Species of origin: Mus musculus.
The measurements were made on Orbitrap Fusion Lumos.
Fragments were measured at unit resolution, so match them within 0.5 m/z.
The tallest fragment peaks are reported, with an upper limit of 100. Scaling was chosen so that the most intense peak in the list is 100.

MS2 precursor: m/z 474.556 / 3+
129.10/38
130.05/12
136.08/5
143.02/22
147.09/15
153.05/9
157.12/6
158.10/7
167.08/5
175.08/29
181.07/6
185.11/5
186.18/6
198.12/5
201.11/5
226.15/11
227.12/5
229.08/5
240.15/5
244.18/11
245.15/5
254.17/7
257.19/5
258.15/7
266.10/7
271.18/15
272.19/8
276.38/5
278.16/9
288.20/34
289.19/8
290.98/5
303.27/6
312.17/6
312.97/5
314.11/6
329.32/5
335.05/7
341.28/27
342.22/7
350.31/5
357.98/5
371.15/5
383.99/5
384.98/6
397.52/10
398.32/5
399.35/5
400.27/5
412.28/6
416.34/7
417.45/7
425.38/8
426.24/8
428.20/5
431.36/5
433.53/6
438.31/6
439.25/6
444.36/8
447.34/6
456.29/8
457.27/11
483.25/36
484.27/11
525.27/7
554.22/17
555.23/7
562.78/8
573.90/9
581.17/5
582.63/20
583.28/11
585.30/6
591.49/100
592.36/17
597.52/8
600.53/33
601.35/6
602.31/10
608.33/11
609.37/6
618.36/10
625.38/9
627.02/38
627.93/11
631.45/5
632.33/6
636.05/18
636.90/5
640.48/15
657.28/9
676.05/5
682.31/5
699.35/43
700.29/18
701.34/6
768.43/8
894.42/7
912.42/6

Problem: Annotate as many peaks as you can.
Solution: [(175.08, "y1 +R"), (288.20, "y2 +L"), (602.31, "y5 +QGE"), (699.35, "y6 +P"), (583.28, "y9^2 +RET[+79.9663]"), (640.48, "y11^2 +GG"), (143.02, "b2 +AA"), (257.19, "b4 +GG"), (129.10, "b4^2"), (271.18, "y2-17"), (457.27, "y4-17"), (341.28, "y6-18^2"), (591.49, "y11-98^2"), (627.02, "y12-98^2"), (625.38, "b7-98"), (456.29, "y4-18 or y8-98^2"), (700.29, "y6 M+1")]

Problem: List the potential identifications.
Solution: AAGGRET[+79.9663]PQGELR, secure, 99%

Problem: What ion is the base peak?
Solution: At m/z 591.49 the ion is y11-98^2, which denotes the last 11 residues (GGRETPQGELR), charge 2+ after loss of phosphoric acid.

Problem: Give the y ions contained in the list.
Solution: y1, y2, y5, y6, y9 and y11.